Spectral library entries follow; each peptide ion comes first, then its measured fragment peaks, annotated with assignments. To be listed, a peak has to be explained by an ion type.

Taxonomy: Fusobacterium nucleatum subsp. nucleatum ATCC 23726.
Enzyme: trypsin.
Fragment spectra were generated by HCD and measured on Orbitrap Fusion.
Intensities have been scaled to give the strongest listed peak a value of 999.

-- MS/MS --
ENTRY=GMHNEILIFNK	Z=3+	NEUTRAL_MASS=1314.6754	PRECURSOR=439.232
peak_mz	Relative intensity	label
120.081	999	imm(F)
129.102	936	y1-H2O
130.086	330	y1-NH3
147.113	637	y1
244.130	350	y2-NH3
261.157	995	y2
308.118	292	b3-H2O
326.129	438	b3
363.142	188	internal HNE-H2O
374.242	182	y6(2+)
375.204	120	internal IFN
381.153	264	internal HNE
391.198	118	y3-NH3
408.225	826	y3
521.310	484	y4
541.220	226	a5
569.215	707	b5
634.396	227	y5
654.304	116	a6
682.299	234	b6
ID confidence: very high, 99%

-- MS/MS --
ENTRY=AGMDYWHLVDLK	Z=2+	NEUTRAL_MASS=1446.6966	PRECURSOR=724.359
peak_mz	Relative intensity	label
129.102	999	y1-H2O
130.086	514	y1-NH3
136.076	994	imm(Y)
147.113	859	y1
260.197	816	y2
328.188	185	internal LVD
375.134	235	b4
375.224	199	y3
465.247	327	internal HLVD
474.294	175	y4
487.210	205	internal YWH
587.377	261	y5
651.326	155	y10-H2O(2+)
861.337	193	b7
910.518	180	y7
ID confidence: very high, 99%

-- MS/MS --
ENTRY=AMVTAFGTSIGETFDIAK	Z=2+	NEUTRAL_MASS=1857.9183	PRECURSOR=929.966
peak_mz	Relative intensity	label
173.092	113	internal TA
175.090	559	a2
200.140	276	y2-H2O
201.124	382	y2-NH3
203.085	999	b2
218.150	319	y2
229.119	107	internal DI
254.151	299	internal VTA-H2O
272.161	133	internal VTA
302.154	254	b3
314.154	194	internal MVT-H2O
320.161	119	internal TAF
331.235	210	y3
332.164	110	internal MVT
364.151	254	internal TFD
385.191	376	b4-H2O
403.202	176	b4
446.262	257	y4
456.229	218	b5-H2O
474.240	144	b5
593.331	265	y5
694.379	409	y6
823.422	152	y7
880.445	787	y8
993.528	301	y9
1080.562	297	y10
1181.607	210	y11
1220.626	127	y12-H2O
1238.633	659	y12
1367.688	102	y13-H2O
1385.702	298	y13
1456.737	142	y14
1557.789	114	y15
ID confidence: very high, 99%

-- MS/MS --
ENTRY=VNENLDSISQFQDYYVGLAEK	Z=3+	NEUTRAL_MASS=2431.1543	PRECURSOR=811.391
peak_mz	Relative intensity	label
214.119	238	b2
258.145	243	y2-H2O
276.156	154	y2
343.162	200	b3
347.193	592	y3
358.136	152	internal NEN
391.163	207	internal FQD
442.162	144	internal DYY
460.278	162	y4
471.221	169	internal NENL
517.299	999	y5
570.290	163	b5
616.368	508	y6
685.317	171	b6
779.432	511	y7
942.493	423	y8
1057.522	516	y9
1168.555	194	y10-NH3
1185.580	277	y10
ID confidence: very high, 99%

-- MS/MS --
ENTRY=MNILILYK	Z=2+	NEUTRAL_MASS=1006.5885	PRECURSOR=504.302
peak_mz	Relative intensity	label
104.053	999	imm(M)
129.102	278	y1-H2O
130.086	184	y1-NH3
136.076	222	imm(Y)
147.113	443	y1
199.181	283	internal IL-CO
200.140	188	internal NI-CO
218.096	87	a2
227.176	700	internal IL
228.135	241	internal NI
229.065	211	b2-NH3
246.091	778	b2
249.160	161	internal LY-CO
277.155	72	internal LY
292.166	101	y2-H2O
310.177	823	y2
340.260	387	internal ILI
341.219	423	internal NIL
342.149	49	b3-NH3
359.176	146	b3
390.239	80	internal ILY
423.261	534	y3
454.303	201	internal NILI
536.345	351	y4
649.430	312	y5
762.513	161	y6
876.557	119	y7
ID confidence: very high, 99%

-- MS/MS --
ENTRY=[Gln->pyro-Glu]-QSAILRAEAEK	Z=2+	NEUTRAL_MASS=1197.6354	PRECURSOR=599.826
peak_mz	Relative intensity	label
129.102	939	y1-H2O
130.086	756	y1-NH3
147.113	999	y1
258.145	392	y2-H2O
276.156	155	y2
347.193	202	y3
355.199	314	a4
383.194	265	b4
624.384	292	a6
652.380	126	b6
703.376	156	y6
723.417	124	b7
816.459	265	y7
824.465	285	a8
852.459	919	b8
895.501	230	a9
923.496	503	b9
1024.544	596	a10
1052.538	662	b10
ID confidence: very high, 99%